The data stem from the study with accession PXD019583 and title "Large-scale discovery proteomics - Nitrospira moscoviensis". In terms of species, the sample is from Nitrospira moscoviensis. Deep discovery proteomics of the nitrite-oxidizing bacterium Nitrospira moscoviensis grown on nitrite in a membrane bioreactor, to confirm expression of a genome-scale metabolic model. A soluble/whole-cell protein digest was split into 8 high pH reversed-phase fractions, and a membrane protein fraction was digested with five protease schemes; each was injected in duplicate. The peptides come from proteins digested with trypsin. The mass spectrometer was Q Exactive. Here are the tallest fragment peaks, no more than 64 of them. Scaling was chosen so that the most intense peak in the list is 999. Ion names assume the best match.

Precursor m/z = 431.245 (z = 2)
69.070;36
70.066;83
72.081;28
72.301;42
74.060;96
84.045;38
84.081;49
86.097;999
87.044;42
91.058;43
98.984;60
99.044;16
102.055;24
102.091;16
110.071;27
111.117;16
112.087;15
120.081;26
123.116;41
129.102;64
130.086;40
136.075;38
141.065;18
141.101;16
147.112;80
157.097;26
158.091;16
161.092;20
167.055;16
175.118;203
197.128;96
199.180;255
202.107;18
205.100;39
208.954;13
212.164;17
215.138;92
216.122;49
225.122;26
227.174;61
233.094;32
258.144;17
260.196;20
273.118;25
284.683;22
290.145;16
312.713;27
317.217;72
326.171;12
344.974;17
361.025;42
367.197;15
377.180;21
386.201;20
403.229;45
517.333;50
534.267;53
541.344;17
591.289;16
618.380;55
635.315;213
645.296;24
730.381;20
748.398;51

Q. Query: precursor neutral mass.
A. Result 860.475 Da; calc: (m/z − 1.00728) × 2.

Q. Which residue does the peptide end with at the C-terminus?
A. Arginine, symbol R.

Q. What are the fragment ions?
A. 175.118 [y1]; 290.145 [y2]; 403.229 [y3]; 534.267 [y4]; 635.315 [y5]; 748.398 [y6]; 227.174 [b2]; 158.091 [y1-NH3]; 273.118 [y2-NH3]; 386.201 [y3-NH3]; 199.180 [a2]; 197.128 [int LT-H2O]; 205.100 [int TM-CO]; 215.138 [int LT]; 233.094 [int TM]; 74.060 [Imm-T]; 86.097 [Imm-L/I]; 112.087 [Imm-R-NH3]

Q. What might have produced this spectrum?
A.
* ILTMIDR 99%

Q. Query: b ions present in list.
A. b2.

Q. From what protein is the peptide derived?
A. Methionine--tRNA ligase (metG, A0A0K2GGT8), residues 363 to 369.

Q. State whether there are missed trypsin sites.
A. Missed sites: 0.

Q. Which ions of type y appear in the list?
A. y1, y2, y3, y4, y5 and y6.